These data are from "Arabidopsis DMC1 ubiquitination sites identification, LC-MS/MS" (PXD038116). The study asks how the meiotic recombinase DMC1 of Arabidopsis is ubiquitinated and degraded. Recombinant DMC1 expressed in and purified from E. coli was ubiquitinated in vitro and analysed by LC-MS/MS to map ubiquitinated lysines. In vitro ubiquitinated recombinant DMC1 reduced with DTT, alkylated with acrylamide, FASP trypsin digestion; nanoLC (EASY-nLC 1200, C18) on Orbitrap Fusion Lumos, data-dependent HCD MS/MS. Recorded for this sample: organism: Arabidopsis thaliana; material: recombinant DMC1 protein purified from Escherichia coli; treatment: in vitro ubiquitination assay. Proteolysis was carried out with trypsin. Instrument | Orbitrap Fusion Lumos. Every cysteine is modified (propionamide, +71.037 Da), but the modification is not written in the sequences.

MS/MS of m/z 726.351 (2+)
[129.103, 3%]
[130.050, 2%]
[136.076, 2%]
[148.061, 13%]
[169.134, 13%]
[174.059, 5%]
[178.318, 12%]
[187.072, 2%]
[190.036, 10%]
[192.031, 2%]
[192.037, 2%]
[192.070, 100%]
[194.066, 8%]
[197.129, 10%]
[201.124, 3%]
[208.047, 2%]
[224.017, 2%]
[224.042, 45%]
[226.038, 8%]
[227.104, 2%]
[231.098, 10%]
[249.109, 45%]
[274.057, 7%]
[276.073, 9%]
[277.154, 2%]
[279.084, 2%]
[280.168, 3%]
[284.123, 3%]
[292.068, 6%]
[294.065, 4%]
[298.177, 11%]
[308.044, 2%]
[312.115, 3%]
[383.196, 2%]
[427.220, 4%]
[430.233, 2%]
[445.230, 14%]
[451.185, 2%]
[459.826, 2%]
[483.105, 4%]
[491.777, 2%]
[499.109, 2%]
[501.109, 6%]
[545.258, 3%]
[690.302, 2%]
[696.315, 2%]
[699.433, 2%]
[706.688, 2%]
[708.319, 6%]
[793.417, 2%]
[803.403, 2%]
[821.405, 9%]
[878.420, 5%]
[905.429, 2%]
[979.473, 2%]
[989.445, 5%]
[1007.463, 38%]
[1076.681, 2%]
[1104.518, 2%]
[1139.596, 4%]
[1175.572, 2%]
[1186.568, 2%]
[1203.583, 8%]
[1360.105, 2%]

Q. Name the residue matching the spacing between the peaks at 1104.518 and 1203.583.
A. Gap: 99.065 | Match: valine (V) | Residue mass: 99.068

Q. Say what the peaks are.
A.
y1 +E	148.061
y2 +T	249.109
y4 +PV	445.230
b4	430.233
b5 +D	545.258
b6 +Y	708.319
b7 +L	821.405
b8 +G	878.420
b9 +E	1007.463
b10 +P	1104.518
b11 +V	1203.583
y1-H2O	130.050
y2-H2O	231.098
y4-H2O	427.220
b6-H2O	690.302
b7-H2O	803.403
b9-H2O	989.445
b11-NH3	1186.568
a9	979.473
int. PVT-H2O	280.168
int. GEP	284.123
int. PVT	298.177
imm. Y	136.076

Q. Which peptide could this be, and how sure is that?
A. KTAEDYLGEPVTE
Estimated probability: 0.99

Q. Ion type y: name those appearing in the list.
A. y1, y2 and y4.

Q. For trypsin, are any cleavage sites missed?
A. 1; cleavage was missed after K1.

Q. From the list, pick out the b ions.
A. b4, b5, b6, b7, b8, b9, b10 and b11.

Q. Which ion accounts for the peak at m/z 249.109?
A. m/z 249.109 is labelled y2, which refers to the last 2 residues (TE), charge 1+.